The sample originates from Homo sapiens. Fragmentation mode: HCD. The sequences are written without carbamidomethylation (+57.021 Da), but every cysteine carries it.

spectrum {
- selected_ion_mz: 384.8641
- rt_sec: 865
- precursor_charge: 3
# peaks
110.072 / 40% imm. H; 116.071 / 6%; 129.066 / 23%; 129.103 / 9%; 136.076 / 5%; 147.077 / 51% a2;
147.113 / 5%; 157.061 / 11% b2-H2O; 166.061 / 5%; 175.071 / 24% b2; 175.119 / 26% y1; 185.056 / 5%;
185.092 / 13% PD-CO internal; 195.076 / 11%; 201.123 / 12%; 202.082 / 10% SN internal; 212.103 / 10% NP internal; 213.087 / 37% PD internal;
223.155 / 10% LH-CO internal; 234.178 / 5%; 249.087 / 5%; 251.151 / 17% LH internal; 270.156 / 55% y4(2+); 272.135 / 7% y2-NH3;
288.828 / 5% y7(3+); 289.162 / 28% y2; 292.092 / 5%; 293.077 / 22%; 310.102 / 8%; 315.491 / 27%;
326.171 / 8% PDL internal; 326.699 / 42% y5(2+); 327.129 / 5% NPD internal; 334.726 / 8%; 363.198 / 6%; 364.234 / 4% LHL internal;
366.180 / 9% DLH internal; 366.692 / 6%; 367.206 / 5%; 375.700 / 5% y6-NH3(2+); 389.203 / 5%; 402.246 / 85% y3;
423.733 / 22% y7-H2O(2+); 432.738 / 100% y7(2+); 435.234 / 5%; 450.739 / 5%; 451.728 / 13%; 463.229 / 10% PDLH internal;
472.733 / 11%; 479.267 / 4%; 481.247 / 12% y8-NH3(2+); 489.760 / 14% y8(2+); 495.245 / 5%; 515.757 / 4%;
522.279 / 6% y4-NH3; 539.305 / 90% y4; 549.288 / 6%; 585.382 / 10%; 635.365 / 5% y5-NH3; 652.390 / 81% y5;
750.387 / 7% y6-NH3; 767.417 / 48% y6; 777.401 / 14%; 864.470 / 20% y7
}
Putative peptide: SSNPDLHLNR (99%)
PTMs: none
Error: +1.9 ppm
Matched intensity: 78%
Bond coverage: 8 of 9
Residues the ladder does not order: none